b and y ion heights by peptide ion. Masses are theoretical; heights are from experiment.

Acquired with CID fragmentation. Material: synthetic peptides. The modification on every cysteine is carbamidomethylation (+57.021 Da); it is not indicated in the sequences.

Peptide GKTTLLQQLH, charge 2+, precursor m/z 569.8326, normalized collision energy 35
638.362 | 100 y5
953.541 | 100 y8
983.588 | 85 b9
852.494 | 64 y7
397.219 | 46 y3
525.278 | 46 y4
501.303 | 41 b5
541.322 | 41 y9 2+
614.387 | 41 b6
751.446 | 41 y6
376.227 | 33 y6 2+
186.124 | 28 b2
492.298 | 28 b9 2+
742.446 | 26 b7
269.161 | 23 y2
870.504 | 15 b8
287.171 | 13 b3
388.219 | 13 b4
477.274 | 10 y8 2+
251.155 | 5 b5 2+
426.751 | 5 y7 2+
435.756 | 5 b8 2+

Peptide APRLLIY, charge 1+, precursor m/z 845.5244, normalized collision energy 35
664.450 | 100 b6
677.434 | 83 y5
551.366 | 34 b5
325.198 | 17 b3
774.487 | 10 y6
438.282 | 7 b4

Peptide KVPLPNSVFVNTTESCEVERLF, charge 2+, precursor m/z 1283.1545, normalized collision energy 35
1169.573 | 100 y20 2+
1064.504 | 79 y18 2+
1730.805 | 53 y14
1484.669 | 48 y12
1200.615 | 37 b21 2+
1583.737 | 28 y13
1039.488 | 26 y8
1219.107 | 26 y21 2+
1370.626 | 18 y11
1144.073 | 15 b20 2+
1168.530 | 15 y9
915.441 | 13 y15 2+
952.456 | 8 y7
1081.641 | 8 b10
1269.578 | 8 y10
1829.874 | 8 y15
1916.906 | 7 y16
564.314 | 6 y4
663.382 | 6 y5
835.504 | 6 b8
1066.022 | 6 b19 2+
1526.821 | 6 b14
435.271 | 5 y3
982.572 | 5 b9
792.425 | 4 y6
1121.046 | 4 y19 2+
1195.683 | 4 b11
438.307 | 2 b4
763.914 | 2 b14 2+
951.967 | 2 b17 2+
958.957 | 2 y16 2+
1001.501 | 2 b18 2+
1296.731 | 2 b12
1397.779 | 2 b13
1902.927 | 2 b17
649.403 | 1 b6
736.435 | 1 b7
742.838 | 1 y12 2+
807.430 | 1 b15 2+
865.906 | 1 y14 2+
1613.853 | 1 b15

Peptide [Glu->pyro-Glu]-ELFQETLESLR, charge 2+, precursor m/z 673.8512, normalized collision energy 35
375.235 | 100 y3
504.278 | 97 y4
718.409 | 72 y6
847.452 | 63 y7
617.362 | 62 y5
972.467 | 60 b8
629.293 | 51 b5
730.341 | 43 b6
561.793 | 36 y9 2+
488.259 | 30 y8 2+
843.425 | 30 b7
500.250 | 20 b4
288.203 | 15 y2
372.192 | 15 b3
1059.499 | 14 b9
618.335 | 13 y10 2+
975.511 | 12 y8
1172.583 | 6 b10

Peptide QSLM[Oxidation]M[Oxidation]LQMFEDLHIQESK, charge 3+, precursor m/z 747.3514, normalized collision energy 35
736.337 | 100 b6
882.918 | 56 y14 2+
995.436 | 49 b8
809.401 | 48 y13 2+
688.829 | 47 y11 2+
623.253 | 25 b5
956.436 | 20 y15 2+
604.330 | 17 y5
741.389 | 15 y6
427.740 | 12 y7 2+
491.246 | 12 y4
854.473 | 12 y7
1003.955 | 12 b16 2+
234.145 | 10 y2
969.500 | 10 y8
371.198 | 9 y6 2+
485.254 | 9 y8 2+
549.775 | 9 y9 2+
875.404 | 9 b14 2+
1012.978 | 9 y16 2+
1056.494 | 9 y17 2+
1098.543 | 9 y9
752.859 | 7 y12 2+
1047.471 | 7 b17 2+
1245.611 | 6 y10
939.433 | 5 b15 2+
363.187 | 4 y3
818.862 | 4 b13 2+
864.395 | 4 b7
329.182 | 2 b3
476.217 | 2 b4
1271.547 | 1 b10

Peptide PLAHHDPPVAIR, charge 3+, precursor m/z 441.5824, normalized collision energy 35
336.167 | 100 b6 2+
326.711 | 80 y6 2+
652.414 | 52 y6
671.326 | 34 b6
556.299 | 19 b5
555.361 | 12 y5
278.653 | 10 b5 2+
384.693 | 9 b7 2+
419.240 | 6 b4
452.754 | 6 y8 2+
613.344 | 6 y11 2+
211.144 | 3 b2
359.240 | 3 y3
433.219 | 3 b8 2+
458.309 | 3 y4
482.754 | 2 b9 2+
518.272 | 2 b10 2+
521.283 | 2 y9 2+
767.441 | 2 y7
768.379 | 1 b7

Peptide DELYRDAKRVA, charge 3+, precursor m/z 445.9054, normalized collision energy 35
272.682 | 100 y5 2+
546.320 | 91 y9 2+
489.778 | 59 y8 2+
792.352 | 43 b6
408.246 | 42 y7 2+
245.077 | 15 b2
345.224 | 12 y3
473.319 | 10 y4
237.163 | 9 y4 2+
544.357 | 6 y5
659.383 | 5 y6
432.198 | 4 b7 2+
610.841 | 4 y10 2+
677.325 | 4 b5
358.161 | 3 b3
330.195 | 2 y6 2+
396.680 | 2 b6 2+
574.296 | 2 b9 2+
339.166 | 1 b5 2+

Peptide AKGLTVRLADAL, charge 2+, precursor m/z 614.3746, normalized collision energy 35
1028.610 | 100 y10
548.827 | 84 b11 2+
513.309 | 61 b10 2+
858.504 | 54 y8
578.856 | 31 y11 2+
570.361 | 21 b6
910.583 | 20 b9
757.457 | 19 y7
658.388 | 18 y6
455.795 | 16 b9 2+
971.588 | 12 y9
514.809 | 10 y10 2+
839.546 | 10 b8
200.139 | 9 b2
726.462 | 9 b7
1025.610 | 8 b10
370.245 | 7 b4
471.293 | 4 b5
318.166 | 3 y3
389.203 | 3 y4
429.756 | 3 y8 2+
502.287 | 3 y5
363.735 | 2 b7 2+
420.277 | 2 b8 2+
486.298 | 2 y9 2+
1096.647 | 2 b11
203.139 | 1 y2
285.684 | 1 b6 2+

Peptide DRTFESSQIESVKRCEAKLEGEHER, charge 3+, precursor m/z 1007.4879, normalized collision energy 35
1197.586 | 100 y10
914.460 | 95 y15 2+
976.960 | 85 b16 2+
1290.622 | 70 b22 2+
1423.672 | 65 b24 2+
627.284 | 60 y5
1186.585 | 60 y20 2+
1068.543 | 40 y9
1193.543 | 40 b10
1375.164 | 40 y23 2+
441.220 | 30 y3
1357.616 | 30 y11
649.294 | 25 b5
757.362 | 25 y12 2+
869.411 | 20 y7
756.327 | 15 y6
951.417 | 15 b8
1143.069 | 15 y19 2+
1251.106 | 15 y21 2+
1324.640 | 15 y22 2+
821.410 | 10 y13 2+
823.358 | 10 b7
832.424 | 10 b14 2+
870.944 | 10 y14 2+
978.981 | 10 y16 2+
1076.526 | 10 b18 2+
1359.151 | 10 b23 2+
912.439 | 5 b15 2+
997.506 | 5 y8
1035.523 | 5 y17 2+
1133.068 | 5 b19 2+
1507.739 | 5 b13

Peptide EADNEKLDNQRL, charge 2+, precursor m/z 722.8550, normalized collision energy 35
758.416 | 100 y6
645.331 | 89 y5
530.305 | 82 y4
886.510 | 55 y7
565.302 | 54 y9 2+
915.405 | 45 b8
657.308 | 39 b11 2+
559.199 | 32 b5
658.334 | 23 y11 2+
800.378 | 21 b7
622.815 | 18 y10 2+
1015.553 | 13 y8
443.759 | 11 y7 2+
416.262 | 10 y3
430.157 | 9 b4
508.280 | 7 y8 2+
288.203 | 6 y2
1129.596 | 6 y9
316.114 | 4 b3
687.294 | 4 b6
1029.448 | 4 b9
1244.623 | 3 y10
400.693 | 2 b7 2+
515.228 | 2 b9 2+
1157.507 | 1 b10

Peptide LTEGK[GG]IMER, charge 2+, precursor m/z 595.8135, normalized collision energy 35
539.271 | 100 y8 2+
548.286 | 51 y4
435.202 | 49 y3
488.748 | 49 y7 2+
847.445 | 49 y6
976.488 | 48 y7
756.425 | 26 b6
643.341 | 24 b5
304.162 | 19 y2
887.466 | 15 b7
1016.508 | 14 b8
790.424 | 11 y5
215.139 | 9 b2
175.119 | 5 y1
424.226 | 5 y6 2+
1077.536 | 4 y8
344.182 | 2 b3
395.716 | 2 y5 2+
401.203 | 2 b4
508.758 | 2 b8 2+

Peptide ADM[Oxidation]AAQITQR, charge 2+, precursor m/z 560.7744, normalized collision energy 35
404.225 | 100 y3
517.309 | 85 y4
467.742 | 80 y8 2+
645.368 | 79 y5
717.324 | 73 b7
716.405 | 58 y6
476.181 | 54 b5
787.442 | 47 y7
604.240 | 36 b6
303.178 | 33 y2
405.144 | 33 b4
525.256 | 22 y9 2+
818.371 | 22 b8
946.430 | 19 b9
334.107 | 18 b3
175.119 | 15 y1
358.706 | 8 y6 2+
394.225 | 8 y7 2+
934.477 | 4 y8
187.071 | 3 b2
323.188 | 1 y5 2+